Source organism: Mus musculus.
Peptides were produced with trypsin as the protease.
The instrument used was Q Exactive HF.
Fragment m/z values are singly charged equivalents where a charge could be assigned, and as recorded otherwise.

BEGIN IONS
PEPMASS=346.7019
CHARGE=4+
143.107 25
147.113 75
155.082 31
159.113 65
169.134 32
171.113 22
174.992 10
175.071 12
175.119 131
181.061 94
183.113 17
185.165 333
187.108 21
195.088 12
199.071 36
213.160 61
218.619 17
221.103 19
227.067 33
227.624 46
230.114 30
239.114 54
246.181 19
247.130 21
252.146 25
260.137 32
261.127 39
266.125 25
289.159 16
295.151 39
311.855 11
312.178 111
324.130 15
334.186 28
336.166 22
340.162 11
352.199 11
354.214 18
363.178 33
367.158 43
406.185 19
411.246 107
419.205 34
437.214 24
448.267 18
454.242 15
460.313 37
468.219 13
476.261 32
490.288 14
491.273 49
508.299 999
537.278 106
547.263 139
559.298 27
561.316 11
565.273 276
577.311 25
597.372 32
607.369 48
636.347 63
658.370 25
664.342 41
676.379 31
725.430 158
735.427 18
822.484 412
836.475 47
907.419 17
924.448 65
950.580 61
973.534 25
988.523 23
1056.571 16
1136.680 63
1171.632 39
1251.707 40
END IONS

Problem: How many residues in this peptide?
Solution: Its length is 12 residues.

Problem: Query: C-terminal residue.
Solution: Residue: arginine (R).

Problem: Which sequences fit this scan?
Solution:
- LVPTHTQVPVHR (prob. 99%)

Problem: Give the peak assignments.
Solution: {"y(1)": 175.119, "a(2)": 185.165, "b(2)": 213.160, "internal-TH-H2O": 221.103, "internal-TQ": 230.114, "internal-TH": 239.114, "y(2)-NH3": 295.151, "y(2)": 312.178, "internal-PVH": 334.186, "internal-PTH": 336.166, "internal-THT": 340.162, "y(3)": 411.246, "internal-PTHT": 437.214, "internal-THTQ": 468.219, "y(4)-H2O": 490.288, "y(4)-NH3": 491.273, "y(4)": 508.299, "internal-PTHTQ": 565.273, "y(10)-H2O++": 577.311, "y(5)": 607.369, "internal-PTHTQV": 664.342, "y(6)": 735.427, "y(7)": 836.475, "y(9)-H2O": 1056.571, "y(10)": 1171.632}

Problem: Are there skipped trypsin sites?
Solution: No missed sites.

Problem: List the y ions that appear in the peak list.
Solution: y1, y2, y3, y4, y5, y6, y7 and y10.